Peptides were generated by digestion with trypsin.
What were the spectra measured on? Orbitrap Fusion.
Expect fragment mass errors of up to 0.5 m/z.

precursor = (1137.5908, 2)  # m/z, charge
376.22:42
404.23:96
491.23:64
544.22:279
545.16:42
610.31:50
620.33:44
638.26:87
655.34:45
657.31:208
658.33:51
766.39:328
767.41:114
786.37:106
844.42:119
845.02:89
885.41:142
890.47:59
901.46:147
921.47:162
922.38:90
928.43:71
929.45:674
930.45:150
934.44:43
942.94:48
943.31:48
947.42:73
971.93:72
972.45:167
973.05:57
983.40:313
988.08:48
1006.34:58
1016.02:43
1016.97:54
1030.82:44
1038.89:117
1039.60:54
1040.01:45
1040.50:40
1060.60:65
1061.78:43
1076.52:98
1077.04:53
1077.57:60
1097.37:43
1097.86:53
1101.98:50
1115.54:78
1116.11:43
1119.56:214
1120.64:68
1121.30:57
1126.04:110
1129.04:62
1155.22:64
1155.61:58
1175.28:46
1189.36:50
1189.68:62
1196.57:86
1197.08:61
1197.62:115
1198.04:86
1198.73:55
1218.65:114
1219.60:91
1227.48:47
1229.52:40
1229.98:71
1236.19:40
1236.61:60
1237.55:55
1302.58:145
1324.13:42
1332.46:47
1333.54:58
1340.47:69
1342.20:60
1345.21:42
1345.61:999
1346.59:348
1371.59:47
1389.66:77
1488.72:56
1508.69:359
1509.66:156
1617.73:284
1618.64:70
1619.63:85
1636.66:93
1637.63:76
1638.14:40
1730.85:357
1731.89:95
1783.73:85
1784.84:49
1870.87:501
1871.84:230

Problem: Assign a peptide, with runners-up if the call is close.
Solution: [TMTpro]-VSFQYPEFSVELPNTGR - confident, 99%

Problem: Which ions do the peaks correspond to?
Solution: 544.22 y5 | 657.31 y6 | 786.37 y7 | 885.41 y8 | 972.45 y9 | 1119.56 y10 | 1345.61 y12 | 1508.69 y13 | 1636.66 y14 | 1783.73 y15 | 1870.87 y16 | 404.23 b1 | 491.23 b2 | 638.26 b3 | 766.39 b4 | 929.45 b5 | 1155.61 b7 | 1302.58 b8 | 1389.66 b9 | 1488.72 b10 | 1617.73 b11 | 1730.85 b12 | 1619.63 y14-NH3 | 620.33 b3-H2O | 1371.59 b9-H2O | 376.22 a1 | 610.31 a3 | 901.46 a5 | 545.16 y5 13C | 658.33 y6 13C | 767.41 b4 13C | 930.45 b5 13C | 1120.64 y10 13C | 1346.59 y12 13C | 1509.66 y13 13C | 1637.63 y14 13C | 1731.89 b12 13C | 1784.84 y15 13C | 1871.84 y16 13C